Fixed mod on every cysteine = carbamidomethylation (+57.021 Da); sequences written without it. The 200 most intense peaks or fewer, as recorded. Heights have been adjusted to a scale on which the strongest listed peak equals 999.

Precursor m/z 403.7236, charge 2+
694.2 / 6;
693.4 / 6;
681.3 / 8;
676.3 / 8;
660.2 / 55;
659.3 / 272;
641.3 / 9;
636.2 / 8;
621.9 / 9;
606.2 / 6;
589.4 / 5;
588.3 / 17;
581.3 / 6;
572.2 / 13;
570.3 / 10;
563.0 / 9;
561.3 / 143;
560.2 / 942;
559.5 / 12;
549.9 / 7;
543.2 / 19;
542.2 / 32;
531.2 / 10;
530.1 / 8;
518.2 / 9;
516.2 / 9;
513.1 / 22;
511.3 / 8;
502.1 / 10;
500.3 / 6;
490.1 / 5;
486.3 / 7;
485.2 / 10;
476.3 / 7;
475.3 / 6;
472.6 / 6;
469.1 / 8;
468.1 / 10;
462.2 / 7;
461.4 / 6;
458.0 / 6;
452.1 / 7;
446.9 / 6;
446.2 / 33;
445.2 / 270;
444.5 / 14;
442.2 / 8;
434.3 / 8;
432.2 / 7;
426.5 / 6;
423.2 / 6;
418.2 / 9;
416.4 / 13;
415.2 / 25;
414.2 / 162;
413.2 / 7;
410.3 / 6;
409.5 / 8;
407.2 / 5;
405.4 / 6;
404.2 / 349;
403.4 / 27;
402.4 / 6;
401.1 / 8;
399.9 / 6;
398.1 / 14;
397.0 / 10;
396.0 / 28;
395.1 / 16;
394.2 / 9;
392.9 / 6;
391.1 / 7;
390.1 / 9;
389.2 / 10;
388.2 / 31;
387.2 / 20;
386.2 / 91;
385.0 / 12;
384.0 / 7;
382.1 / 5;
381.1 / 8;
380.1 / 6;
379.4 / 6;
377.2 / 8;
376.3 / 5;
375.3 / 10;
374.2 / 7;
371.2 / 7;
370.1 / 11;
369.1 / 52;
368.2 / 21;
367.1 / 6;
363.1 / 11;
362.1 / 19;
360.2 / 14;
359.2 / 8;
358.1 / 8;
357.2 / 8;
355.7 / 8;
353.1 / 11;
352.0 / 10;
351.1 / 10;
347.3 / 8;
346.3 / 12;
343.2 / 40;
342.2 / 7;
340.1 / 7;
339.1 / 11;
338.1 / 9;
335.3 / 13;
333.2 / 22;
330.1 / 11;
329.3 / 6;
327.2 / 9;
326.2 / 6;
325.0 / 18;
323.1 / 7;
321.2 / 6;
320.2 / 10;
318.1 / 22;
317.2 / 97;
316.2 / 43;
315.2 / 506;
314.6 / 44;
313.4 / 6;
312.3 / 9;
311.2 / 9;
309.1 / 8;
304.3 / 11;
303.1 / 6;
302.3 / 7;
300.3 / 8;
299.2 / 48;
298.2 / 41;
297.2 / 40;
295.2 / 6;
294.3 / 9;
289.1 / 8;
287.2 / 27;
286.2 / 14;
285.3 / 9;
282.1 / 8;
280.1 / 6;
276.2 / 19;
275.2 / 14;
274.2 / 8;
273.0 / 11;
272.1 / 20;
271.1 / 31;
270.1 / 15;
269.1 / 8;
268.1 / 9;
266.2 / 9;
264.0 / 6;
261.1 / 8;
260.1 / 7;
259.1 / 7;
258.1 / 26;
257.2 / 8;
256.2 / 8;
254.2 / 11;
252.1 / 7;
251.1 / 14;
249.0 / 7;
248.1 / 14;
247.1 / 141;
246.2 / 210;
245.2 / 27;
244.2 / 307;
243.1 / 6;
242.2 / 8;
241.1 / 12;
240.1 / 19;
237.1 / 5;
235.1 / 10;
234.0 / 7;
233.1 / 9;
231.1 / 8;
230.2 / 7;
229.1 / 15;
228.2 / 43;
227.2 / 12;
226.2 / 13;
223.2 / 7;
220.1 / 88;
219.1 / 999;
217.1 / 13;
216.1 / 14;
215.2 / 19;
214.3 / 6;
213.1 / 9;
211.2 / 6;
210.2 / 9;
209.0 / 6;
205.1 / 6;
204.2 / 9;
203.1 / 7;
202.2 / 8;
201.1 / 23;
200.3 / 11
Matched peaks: 246.2 y2 +VK, 317.2 y3 +A, 388.2 y4 +A, 445.2 y5 +G, 560.2 y6 +D, 659.3 y7 +V, 247.1 b2 +FV, 561.3 b6, 228.2 y2-H2O, 299.2 y3-H2O, 542.2 y6-H2O, 219.1 a2, 389.2 y4 isotope, 446.2 y5 isotope
Interpretation: FVDGAAVK
Assignment confidence: 99%
Modified residues: none; Backbone bonds with an ion: 6 of 7; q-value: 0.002; Organism: Bacillus subtilis; Order taken from the database: V7-K8

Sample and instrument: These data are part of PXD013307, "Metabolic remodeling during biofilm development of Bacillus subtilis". The sample was sourced from Bacillus subtilis subsp. subtilis NCIB 3610 = ATCC 6051 = DSM 10. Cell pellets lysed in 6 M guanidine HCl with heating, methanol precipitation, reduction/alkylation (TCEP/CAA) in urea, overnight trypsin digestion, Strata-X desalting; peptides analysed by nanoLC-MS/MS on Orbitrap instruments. Sample conditions: strain: NCIB 3610; material: pellicle biofilm cells; time: 32 h. Digestion: trypsin. Fragmentation was carried out by HCD. MS2 resolution: low (0.5 m/z tolerance).